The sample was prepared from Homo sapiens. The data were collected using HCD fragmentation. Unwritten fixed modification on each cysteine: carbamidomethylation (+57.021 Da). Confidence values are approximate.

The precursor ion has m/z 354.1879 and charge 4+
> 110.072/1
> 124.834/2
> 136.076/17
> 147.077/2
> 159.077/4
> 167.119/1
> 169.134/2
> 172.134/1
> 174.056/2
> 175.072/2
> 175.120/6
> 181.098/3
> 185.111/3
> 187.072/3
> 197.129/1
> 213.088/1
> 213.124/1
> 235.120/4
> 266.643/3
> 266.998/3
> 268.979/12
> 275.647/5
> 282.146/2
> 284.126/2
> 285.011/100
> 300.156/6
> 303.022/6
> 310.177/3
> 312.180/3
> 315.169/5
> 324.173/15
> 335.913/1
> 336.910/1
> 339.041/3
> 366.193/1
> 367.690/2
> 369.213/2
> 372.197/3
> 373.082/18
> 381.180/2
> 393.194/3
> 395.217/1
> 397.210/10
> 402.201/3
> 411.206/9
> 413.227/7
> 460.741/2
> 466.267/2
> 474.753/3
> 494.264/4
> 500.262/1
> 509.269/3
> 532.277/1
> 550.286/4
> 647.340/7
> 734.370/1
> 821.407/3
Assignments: 110.072 is immonium H, 159.077 is a2, 175.120 is y1, 187.072 is b2, 266.643 is y4-H2O++, 275.647 is y4++, 282.146 is b3-H2O, 300.156 is b3, 312.180 is y2, 315.169 is y5-H2O++, 324.173 is y5++, 367.690 is y6++, 369.213 is a4, 372.197 is y10+++, 395.217 is y3-H2O, 397.210 is b4, 402.201 is y7-H2O++, 411.206 is y7++, 413.227 is y3, 460.741 is y8++, 466.267 is a5, 494.264 is b5, 500.262 is y9-H2O++, 509.269 is y9++, 532.277 is y4-H2O, 550.286 is y4, 647.340 is y5, 734.370 is y6, 821.407 is y7
Top candidate: DALPPVSSPHTHR
Reliability: secure
Modified residues: none
Calculated monoisotopic mass: 1412.7161 Da
Error: +4.5 ppm
Share of listed intensity explained: 37%
Neutral mass: 1412.722 Da
Order not shown by the fragments: D1-A2